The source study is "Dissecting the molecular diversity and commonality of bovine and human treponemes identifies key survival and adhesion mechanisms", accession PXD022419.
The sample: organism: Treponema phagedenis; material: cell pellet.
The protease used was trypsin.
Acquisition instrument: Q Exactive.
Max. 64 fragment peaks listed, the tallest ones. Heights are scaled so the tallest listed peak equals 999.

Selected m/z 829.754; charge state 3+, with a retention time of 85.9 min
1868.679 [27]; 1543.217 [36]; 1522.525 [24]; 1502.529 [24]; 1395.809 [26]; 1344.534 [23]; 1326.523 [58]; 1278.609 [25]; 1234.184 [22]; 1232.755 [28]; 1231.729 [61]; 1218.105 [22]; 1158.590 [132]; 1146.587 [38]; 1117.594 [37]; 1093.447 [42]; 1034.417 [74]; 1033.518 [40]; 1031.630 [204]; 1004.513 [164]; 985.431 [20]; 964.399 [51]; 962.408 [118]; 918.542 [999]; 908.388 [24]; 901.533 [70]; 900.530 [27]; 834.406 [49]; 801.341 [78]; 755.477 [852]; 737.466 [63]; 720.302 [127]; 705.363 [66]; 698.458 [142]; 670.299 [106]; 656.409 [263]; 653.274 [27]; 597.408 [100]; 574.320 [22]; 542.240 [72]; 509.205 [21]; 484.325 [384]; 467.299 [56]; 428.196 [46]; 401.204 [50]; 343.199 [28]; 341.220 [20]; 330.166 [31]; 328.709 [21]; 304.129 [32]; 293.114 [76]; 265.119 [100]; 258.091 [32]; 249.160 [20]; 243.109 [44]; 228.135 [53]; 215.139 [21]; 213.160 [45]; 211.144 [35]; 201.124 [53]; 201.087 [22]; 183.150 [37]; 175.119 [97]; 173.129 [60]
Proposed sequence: YEPC[Carbamidomethyl]GLNQMYSLLYGTLPIVR
Confidence in the match: almost certain
Monoisotopic mass: 2486.2338 Da | Measured neutral mass: 2486.240 Da | Order not fixed by the main ion series: Y1-E2, P3-L6, N7-Q8, Y10-L12, P18-V20
Fragment matches: 173.129 -> SL-CO internal | 175.119 -> y1 | 183.150 -> LP-CO internal | 201.124 -> SL internal | 211.144 -> LP internal | 213.160 -> IV internal | 215.139 -> TL internal | 228.135 -> LN internal | 243.109 -> NQ internal | 258.091 -> PC[Carbamidomethyl] internal | 265.119 -> a2 | 293.114 -> b2 | 341.220 -> y6-NH3²⁺ | 428.196 -> PC[Carbamidomethyl]GL internal | 467.299 -> y4-NH3 | 484.325 -> y4 | 542.240 -> PC[Carbamidomethyl]GLN internal | 597.408 -> y5 | 670.299 -> PC[Carbamidomethyl]GLNQ internal | 698.458 -> y6 | 720.302 -> b6 | 737.466 -> y7-H2O | 755.477 -> y7 | 900.530 -> y8-H2O | 918.542 -> y8 | 962.408 -> b8 | 1031.630 -> y9 | 1093.447 -> b9 | 1326.523 -> b11-NH3